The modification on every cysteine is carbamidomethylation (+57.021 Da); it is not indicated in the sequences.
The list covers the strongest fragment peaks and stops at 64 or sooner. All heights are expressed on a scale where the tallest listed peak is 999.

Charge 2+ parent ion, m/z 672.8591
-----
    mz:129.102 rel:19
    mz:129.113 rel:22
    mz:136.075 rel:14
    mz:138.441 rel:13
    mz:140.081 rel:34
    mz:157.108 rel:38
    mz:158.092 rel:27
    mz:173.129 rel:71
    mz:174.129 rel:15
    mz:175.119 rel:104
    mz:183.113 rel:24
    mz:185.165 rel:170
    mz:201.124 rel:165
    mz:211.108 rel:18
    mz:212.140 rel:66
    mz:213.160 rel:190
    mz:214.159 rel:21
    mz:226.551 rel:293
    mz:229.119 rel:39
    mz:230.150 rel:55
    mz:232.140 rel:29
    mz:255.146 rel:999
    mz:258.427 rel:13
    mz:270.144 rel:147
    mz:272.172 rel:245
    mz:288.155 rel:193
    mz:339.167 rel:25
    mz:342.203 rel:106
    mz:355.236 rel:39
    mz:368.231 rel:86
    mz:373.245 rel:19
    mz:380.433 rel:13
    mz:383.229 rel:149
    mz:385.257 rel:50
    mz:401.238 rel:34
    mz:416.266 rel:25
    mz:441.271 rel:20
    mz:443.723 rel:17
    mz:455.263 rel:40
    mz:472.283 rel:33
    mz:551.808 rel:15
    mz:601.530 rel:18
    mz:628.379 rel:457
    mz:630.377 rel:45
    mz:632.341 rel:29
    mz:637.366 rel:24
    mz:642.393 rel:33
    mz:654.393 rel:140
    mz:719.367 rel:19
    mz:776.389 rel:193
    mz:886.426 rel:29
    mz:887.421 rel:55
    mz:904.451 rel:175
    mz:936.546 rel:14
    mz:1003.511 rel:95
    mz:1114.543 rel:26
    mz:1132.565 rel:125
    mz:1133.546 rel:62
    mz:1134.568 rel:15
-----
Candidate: IVEVQGSSEAIGR
Confidence in the match: confident
PTMs: none; Chemical formula: C56H97N17O21; Monoisotopic mass: 1343.7045 Da; Intensity explained: 28%; Backbone bonds with an ion: 9 of 12; Measured neutral mass: 1343.704 Da; Stretches of unproven order: I1-V2, S8-E9, A10-I11
Explained peaks: 129.113 imm R, 157.108 y1-H2O+, 158.092 y1-NH3+, 175.119 y1+, 185.165 a2+, 213.160 b2+, 232.140 y2+, 342.203 b3+, 416.266 y4+, 441.271 b4+, 443.723 y9-H2O++, 632.341 y6+, 719.367 y7+, 776.389 y8+, 886.426 y9-H2O+, 887.421 y9-NH3+, 904.451 y9+, 1003.511 y10+, 1114.543 y11-H2O+, 1132.565 y11+

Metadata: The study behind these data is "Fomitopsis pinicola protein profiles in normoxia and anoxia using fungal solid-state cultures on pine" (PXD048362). The sample originates from Fomitopsis pinicola. Proteolysis was carried out with trypsin. MS/MS acquired on Orbitrap Exploris 480.